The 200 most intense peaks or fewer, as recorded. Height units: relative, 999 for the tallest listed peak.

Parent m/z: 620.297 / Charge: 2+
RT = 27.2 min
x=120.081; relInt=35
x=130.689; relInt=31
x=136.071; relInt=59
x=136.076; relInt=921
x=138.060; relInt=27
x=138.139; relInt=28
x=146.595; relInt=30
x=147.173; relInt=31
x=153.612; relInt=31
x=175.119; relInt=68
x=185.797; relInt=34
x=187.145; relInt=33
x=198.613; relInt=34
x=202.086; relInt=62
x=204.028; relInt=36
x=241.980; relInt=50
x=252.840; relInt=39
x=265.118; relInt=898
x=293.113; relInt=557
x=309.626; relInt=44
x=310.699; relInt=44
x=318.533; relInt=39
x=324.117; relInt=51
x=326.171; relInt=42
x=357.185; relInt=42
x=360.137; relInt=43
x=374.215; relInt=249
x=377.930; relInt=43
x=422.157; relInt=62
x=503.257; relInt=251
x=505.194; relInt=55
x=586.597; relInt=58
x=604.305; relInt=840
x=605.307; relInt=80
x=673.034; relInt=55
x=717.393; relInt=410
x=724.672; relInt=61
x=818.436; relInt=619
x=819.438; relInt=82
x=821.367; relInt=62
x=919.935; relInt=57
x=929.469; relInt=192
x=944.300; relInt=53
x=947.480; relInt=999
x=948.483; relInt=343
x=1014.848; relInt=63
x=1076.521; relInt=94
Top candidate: YEETLTEAQR
Match confidence: 0.99
Other contenders: n/a
Modified residues: none; Formula: C52H82N14O21; Monoisotopic mass: 1238.5779 Da; Intensity explained: 84%; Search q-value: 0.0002; Protein: OmpA-like domain-containing protein (THSYN_00905, A0A2K8U286); Position in protein: 378-387; Taxon: Candidatus Thiodictyon
Peak annotations: 136.08 [Imm-Y], 175.12 [y1], 265.12 [a2], 293.11 [b2], 357.19 [y3-NH3], 374.22 [y3], 422.16 [b3], 503.26 [y4], 505.19 [b4-H2O], 604.31 [y5], 605.31 [y5 isotope], 717.39 [y6], 818.44 [y7], 819.44 [y7 isotope], 929.47 [y8-H2O], 947.48 [y8], 948.48 [y8 isotope], 1076.52 [y9]

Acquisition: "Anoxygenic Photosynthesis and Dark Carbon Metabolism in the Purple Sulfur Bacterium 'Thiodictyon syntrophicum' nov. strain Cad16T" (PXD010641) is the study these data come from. Species of origin: Candidatus Thiodictyon syntrophicum str. Cad16. Peptides were produced with trypsin as the protease. Instrument = Q Exactive; fragmentation = HCD.